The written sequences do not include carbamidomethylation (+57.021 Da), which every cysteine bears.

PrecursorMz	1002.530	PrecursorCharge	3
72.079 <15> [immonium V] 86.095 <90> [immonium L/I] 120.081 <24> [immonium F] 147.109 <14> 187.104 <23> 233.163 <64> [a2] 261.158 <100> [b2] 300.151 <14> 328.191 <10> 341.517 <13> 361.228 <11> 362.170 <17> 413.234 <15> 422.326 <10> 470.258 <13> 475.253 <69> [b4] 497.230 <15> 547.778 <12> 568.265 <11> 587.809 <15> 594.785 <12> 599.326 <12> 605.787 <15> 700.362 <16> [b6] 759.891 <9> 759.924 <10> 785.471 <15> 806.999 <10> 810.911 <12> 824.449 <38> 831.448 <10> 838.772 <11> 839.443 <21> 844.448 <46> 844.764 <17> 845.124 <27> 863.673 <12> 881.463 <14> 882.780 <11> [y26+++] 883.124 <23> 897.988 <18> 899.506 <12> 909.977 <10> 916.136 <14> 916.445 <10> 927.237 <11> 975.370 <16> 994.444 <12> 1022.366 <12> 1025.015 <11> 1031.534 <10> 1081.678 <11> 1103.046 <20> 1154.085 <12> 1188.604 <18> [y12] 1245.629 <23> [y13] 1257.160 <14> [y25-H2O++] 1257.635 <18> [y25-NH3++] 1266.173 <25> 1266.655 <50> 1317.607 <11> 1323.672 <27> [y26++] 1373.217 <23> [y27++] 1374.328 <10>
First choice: FLVDPQTEGIILIGEIGGTAEEDAAALIK and a sodium ion in place of a proton (+21.982 Da), position not fixed by the fragments
ID confidence: 40%
Also possible: anything else - 60%

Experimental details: The biological source of the sample is Morus alba. Conditions of this sample: material: suspension culture cells; extract: total protein, phenol extraction, tryptic digest. Proteolysis: trypsin. The instrument was 6550 iFunnel Q-TOF LC/MS, and the fragmentation method was CID.